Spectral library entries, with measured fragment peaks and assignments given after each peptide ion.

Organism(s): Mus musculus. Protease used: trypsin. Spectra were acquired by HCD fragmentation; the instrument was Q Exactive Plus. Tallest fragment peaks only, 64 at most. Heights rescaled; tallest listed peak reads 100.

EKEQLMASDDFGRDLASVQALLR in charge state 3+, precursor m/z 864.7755
195.113	6	?
222.123	14	?
240.099	5	internal-EQ-18
240.134	63	b2-18
242.149	4	internal-QL
258.108	11	internal-EQ
258.145	14	b2
268.128	4	?
286.139	7	?
351.166	17	?
353.180	7	internal-EQL-18
353.219	4	?
369.176	22	b3-18
371.189	7	internal-EQL
371.230	3	internal-LASV
386.202	7	internal-KEQ
387.187	26	b3
414.198	4	?
462.197	4	?
464.251	3	?
468.223	4	?
480.209	9	?
497.234	10	b4-18
498.221	5	b4-17
499.292	4	?
515.246	6	b4
582.321	7	?
593.300	6	?
600.335	3	?
610.319	14	b5-18
611.310	7	?
628.338	6	?
649.880	3	y12^2+
699.450	3	y6
723.415	59	y13^2+
741.369	5	?
742.355	4	?
759.375	3	b6
780.927	24	y14^2+
786.486	10	y7
821.764	7	y22^3+
822.087	5	?
838.441	8	y15^2+
853.092	4	?
857.517	12	y8
858.769	15	precursor-18^3+
881.957	35	y16^2+
908.464	3	y17-18^2+
916.474	4	?
917.475	68	y17^2+
970.607	12	y9
974.487	4	y18-17^2+
982.996	100	y18^2+
1029.557	3	?
1030.532	4	y19-18^2+
1039.539	54	y19^2+
1085.634	5	y10
1094.567	4	y20-18^2+
1095.059	19	y20-17^2+
1103.566	40	y20^2+
1147.493	5	b10
1150.570	6	?
1159.084	8	y21-18^2+
1168.090	56	y21^2+
Confidence: 99%